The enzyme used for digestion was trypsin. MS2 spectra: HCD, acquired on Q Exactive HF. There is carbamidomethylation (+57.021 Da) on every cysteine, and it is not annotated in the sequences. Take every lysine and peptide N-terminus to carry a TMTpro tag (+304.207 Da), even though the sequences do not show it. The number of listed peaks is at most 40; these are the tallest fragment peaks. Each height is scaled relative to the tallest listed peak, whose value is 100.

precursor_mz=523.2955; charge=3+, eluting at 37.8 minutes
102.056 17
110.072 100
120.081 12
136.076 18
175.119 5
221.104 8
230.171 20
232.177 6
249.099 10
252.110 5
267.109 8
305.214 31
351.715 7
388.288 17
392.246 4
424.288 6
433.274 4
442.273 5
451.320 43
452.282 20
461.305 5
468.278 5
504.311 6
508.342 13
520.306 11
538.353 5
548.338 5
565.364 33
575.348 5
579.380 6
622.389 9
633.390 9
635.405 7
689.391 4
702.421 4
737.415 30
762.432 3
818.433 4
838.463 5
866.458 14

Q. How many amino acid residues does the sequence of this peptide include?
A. The peptide is 8 residues long.

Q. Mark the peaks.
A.
m/z 451.320: y1
m/z 565.364: y2
m/z 702.421: y3
m/z 351.715: y3(2+)
m/z 452.282: b1
m/z 622.389: b3
m/z 737.415: b4
m/z 866.458: b5
m/z 548.338: y2-17
m/z 424.288: a1
m/z 838.463: a5
m/z 249.099: internal-EH-18
m/z 252.110: internal-HN
m/z 267.109: internal-EH
m/z 102.056: immonium E
m/z 110.072: immonium H
m/z 120.081: immonium F
m/z 305.214: intact tag

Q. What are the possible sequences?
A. FAVDEHNK
Assignment confidence: almost certain
Looks chimeric with: QAANEIPSK [z=3] - b2 504.311, y2 538.353, b3 575.348, y3 635.405, b4 689.391, b5 818.433